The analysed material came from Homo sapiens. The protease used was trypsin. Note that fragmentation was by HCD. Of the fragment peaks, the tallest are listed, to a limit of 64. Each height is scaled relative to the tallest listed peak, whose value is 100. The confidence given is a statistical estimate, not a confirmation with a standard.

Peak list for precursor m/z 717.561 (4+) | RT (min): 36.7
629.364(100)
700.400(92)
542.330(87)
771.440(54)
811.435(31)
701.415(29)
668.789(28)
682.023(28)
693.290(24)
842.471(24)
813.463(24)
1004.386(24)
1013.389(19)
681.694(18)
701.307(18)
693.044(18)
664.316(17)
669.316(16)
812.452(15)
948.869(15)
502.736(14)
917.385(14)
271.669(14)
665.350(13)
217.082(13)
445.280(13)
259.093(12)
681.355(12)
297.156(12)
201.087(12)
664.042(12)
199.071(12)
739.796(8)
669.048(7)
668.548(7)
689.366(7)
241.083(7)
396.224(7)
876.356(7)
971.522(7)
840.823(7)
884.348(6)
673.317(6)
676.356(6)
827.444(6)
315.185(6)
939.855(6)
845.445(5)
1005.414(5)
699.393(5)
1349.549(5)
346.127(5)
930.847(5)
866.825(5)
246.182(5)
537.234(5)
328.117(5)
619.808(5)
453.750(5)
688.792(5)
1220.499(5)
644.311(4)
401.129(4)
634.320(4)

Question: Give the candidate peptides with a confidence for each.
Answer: AEKQEDSESSEEESDSEEAAASPAQVK
P(correct): 0.99

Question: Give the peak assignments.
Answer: 246.18 -> y(2), 445.28 -> y(4), 542.33 -> y(5), 271.67 -> y(5)^2, 629.36 -> y(6), 315.19 -> y(6)^2, 700.40 -> y(7), 771.44 -> y(8), 842.47 -> y(9), 971.52 -> y(10), 201.09 -> b(2), 701.31 -> b(6), 917.39 -> b(8), 1220.50 -> b(11), 1349.55 -> b(12), 739.80 -> b(13)^2, 840.82 -> b(15)^2, 884.35 -> b(16)^2, 948.87 -> b(17)^2, 1013.39 -> b(18)^2, 939.86 -> b(17)-18^2, 1004.39 -> b(18)-18^2, 673.32 -> a(6), 199.07 -> internal SE-18, 217.08 -> internal SE, 241.08 -> internal EE-18, 259.09 -> internal EE, 297.16 -> internal PAQ, 328.12 -> internal SEE-18, 346.13 -> internal SEE, 396.22 -> internal PAQV

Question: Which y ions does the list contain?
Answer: y2, y4, y5, y6, y7, y8, y9 and y10.

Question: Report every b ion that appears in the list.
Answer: b2, b6, b8, b11, b12, b13, b15, b16, b17 and b18.

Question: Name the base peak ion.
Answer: m/z 629.364 corresponds to y(6), i.e. the last 6 residues (SPAQVK), charge 1+.